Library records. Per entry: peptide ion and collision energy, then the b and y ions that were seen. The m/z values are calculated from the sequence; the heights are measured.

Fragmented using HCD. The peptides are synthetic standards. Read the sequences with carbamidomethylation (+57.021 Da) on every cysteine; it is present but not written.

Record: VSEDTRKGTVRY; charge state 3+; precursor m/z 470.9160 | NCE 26
[187.108, 6] (b2)
[490.785, 12] (y8++)
[548.299, 8] (y9++)
[595.320, 1] (y5)
[612.820, 38] (y10++)
[656.336, 100] (y11++)

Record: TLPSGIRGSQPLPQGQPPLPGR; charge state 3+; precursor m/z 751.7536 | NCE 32
[175.119, 3] (y1)
[215.139, 11] (b2)
[270.169, 2] (y5++)
[318.695, 11] (y6++)
[329.193, 13] (y3)
[442.277, 1] (y4)
[523.791, 17] (y10++)
[539.330, 10] (y5)
[547.801, 2] (b11++)
[636.383, 60] (y6)
[725.430, 1] (b7)
[764.441, 4] (y7)
[821.463, 21] (y8)
[869.484, 1] (b9)
[928.018, 2] (y18++)
[949.521, 7] (y9)
[971.534, 6] (y19++)
[997.543, 15] (b10)
[1011.560, 8] (b20++)
[1020.061, 92] (y20++)
[1046.574, 100] (y10)
[1159.658, 1] (y11)
[1207.679, 17] (b12)
[1256.711, 2] (y12)
[1528.823, 1] (y15)
[1617.871, 2] (b16)

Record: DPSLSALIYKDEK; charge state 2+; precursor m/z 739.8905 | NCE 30
[147.113, 10] (y1)
[213.087, 19] (b2)
[276.155, 27] (y2)
[300.119, 48] (b3)
[391.182, 13] (y3)
[413.203, 9] (b4)
[500.235, 13] (b5)
[519.277, 16] (y4)
[533.793, 5] (y9++)
[571.272, 11] (b6)
[590.335, 6] (y10++)
[633.851, 11] (y11++)
[682.377, 100] (y12++)
[684.356, 24] (b7)
[795.425, 32] (y6)
[797.440, 9] (b8)
[908.509, 31] (y7)
[960.504, 3] (b9)
[979.546, 36] (y8)
[1066.578, 95] (y9)
[1088.599, 7] (b10)
[1179.662, 19] (y10)
[1203.626, 14] (b11)
[1266.694, 19] (y11)
[1332.668, 3] (b12)

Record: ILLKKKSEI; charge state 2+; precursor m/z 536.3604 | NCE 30
[132.102, 3] (y1)
[227.175, 44] (b2)
[340.259, 5] (b3)
[366.734, 5] (y6++)
[423.276, 58] (y7++)
[470.813, 34] (b8++)
[476.271, 10] (y4)
[479.818, 100] (y8++)
[596.449, 5] (b5)
[604.366, 21] (y5)
[724.544, 5] (b6)
[732.461, 33] (y6)
[811.576, 4] (b7)
[845.545, 64] (y7)
[940.619, 4] (b8)
[958.630, 12] (y8)

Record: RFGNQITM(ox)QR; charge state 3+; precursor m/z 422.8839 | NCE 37
[175.119, 38] (y1)
[181.103, 4] (b3++)
[238.124, 12] (b4++)
[276.134, 2] (y4++)
[302.154, 2] (b5++)
[303.178, 27] (y2)
[304.177, 42] (b2)
[361.198, 50] (b3)
[450.213, 19] (y3)
[475.241, 100] (b4)
[551.261, 81] (y4)
[603.300, 79] (b5)
[664.345, 6] (y5)

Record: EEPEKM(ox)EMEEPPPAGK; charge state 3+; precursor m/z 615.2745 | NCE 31
[147.113, 4] (y1)
[204.134, 7] (y2)
[235.142, 5] (y5++)
[259.092, 18] (b2)
[275.171, 3] (y3)
[283.668, 39] (y6++)
[372.224, 20] (y4)
[469.277, 42] (y5)
[510.704, 11] (b8++)
[566.330, 100] (y6)
[680.318, 9] (y12++)
[695.372, 9] (y7)
[744.839, 1] (y13++)
[760.318, 1] (b6)
[793.365, 34] (y14++)
[824.415, 13] (y8)
[889.361, 4] (b7)
[955.455, 4] (y9)
[1020.401, 15] (b8)
[1084.498, 2] (y10)

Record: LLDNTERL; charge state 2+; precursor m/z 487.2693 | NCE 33
[227.175, 10] (b2)
[288.203, 5] (y2)
[342.202, 2] (b3)
[417.246, 5] (y3)
[518.293, 7] (y4)
[632.336, 30] (y5)
[747.363, 100] (y6)
[842.437, 2] (b7)
[860.447, 28] (y7)

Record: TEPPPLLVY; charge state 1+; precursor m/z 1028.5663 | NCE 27
[425.203, 2] (b4)
[604.370, 2] (y5)
[635.340, 1] (b6)
[701.423, 12] (y6)
[748.424, 6] (b7)
[798.476, 100] (y7)
[847.492, 7] (b8)

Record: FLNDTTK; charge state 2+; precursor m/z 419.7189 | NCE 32
[147.113, 20] (y1)
[248.160, 28] (y2)
[261.160, 10] (b2)
[349.208, 26] (y3)
[464.235, 15] (y4)
[578.278, 100] (y5)
[691.362, 57] (y6)

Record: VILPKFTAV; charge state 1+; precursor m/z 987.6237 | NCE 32
[189.123, 3] (y2)
[213.160, 20] (b2)
[290.171, 1] (y3)
[326.244, 4] (b3)
[423.297, 2] (b4)
[437.239, 5] (y4)
[551.392, 2] (b5)
[565.334, 7] (y5)
[662.387, 100] (y6)
[698.460, 25] (b6)
[775.471, 19] (y7)
[799.508, 11] (b7)
[870.545, 7] (b8)
[888.555, 2] (y8)

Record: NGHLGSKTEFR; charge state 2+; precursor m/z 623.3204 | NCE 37
[175.119, 34] (y1)
[309.131, 53] (b3)
[322.187, 33] (y2)
[422.215, 7] (b4)
[451.230, 5] (y3)
[537.788, 13] (y9++)
[552.278, 7] (y4)
[566.299, 3] (y10++)
[680.373, 7] (y5)
[767.405, 11] (y6)
[824.426, 100] (y7)
[924.453, 3] (b9)
[937.510, 61] (y8)

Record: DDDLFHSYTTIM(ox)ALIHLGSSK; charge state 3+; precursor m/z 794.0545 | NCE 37
[147.113, 14] (y1)
[231.061, 27] (b2)
[234.145, 11] (y2)
[314.674, 17] (y6++)
[321.177, 17] (y3)
[346.088, 67] (b3)
[378.198, 68] (y4)
[459.172, 17] (b4)
[491.282, 64] (y5)
[606.241, 13] (b5)
[628.341, 100] (y6)
[741.425, 53] (y7)
[743.299, 34] (b6)
[830.332, 32] (b7)
[854.509, 20] (y8)
[925.547, 42] (y9)
[993.395, 23] (b8)
[1072.582, 15] (y10)
[1094.443, 12] (b9)
[1195.490, 22] (b10)

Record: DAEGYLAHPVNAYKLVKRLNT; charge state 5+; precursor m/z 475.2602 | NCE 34
[120.066, 27] (y1)
[187.071, 38] (b2)
[316.114, 4] (b3)
[365.732, 3] (y6++)
[422.274, 8] (y7++)
[473.621, 2] (y12+++)
[486.322, 6] (y8++)
[503.294, 6] (y4)
[505.972, 14] (y13+++)
[551.658, 28] (y14+++)
[567.853, 4] (y9++)
[575.337, 11] (y15+++)
[603.372, 5] (y10++)
[613.032, 27] (y16+++)
[631.389, 12] (y5)
[660.393, 16] (y11++)
[667.386, 3] (y17+++)
[686.393, 4] (y18+++)
[709.928, 7] (y12++)
[730.457, 15] (y6)
[758.454, 100] (y13++)
[826.983, 6] (y14++)
[843.541, 14] (y7)
[862.502, 3] (y15++)
[971.636, 5] (y8)
[1134.699, 2] (y9)

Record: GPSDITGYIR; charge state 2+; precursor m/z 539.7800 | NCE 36
[155.081, 36] (b2)
[175.119, 32] (y1)
[242.114, 12] (b3)
[288.203, 4] (y2)
[357.140, 24] (b4)
[451.266, 3] (y3)
[470.225, 2] (b5)
[508.288, 36] (y4)
[511.269, 4] (y9++)
[609.336, 100] (y5)
[722.420, 53] (y6)
[837.446, 40] (y7)
[924.479, 70] (y8)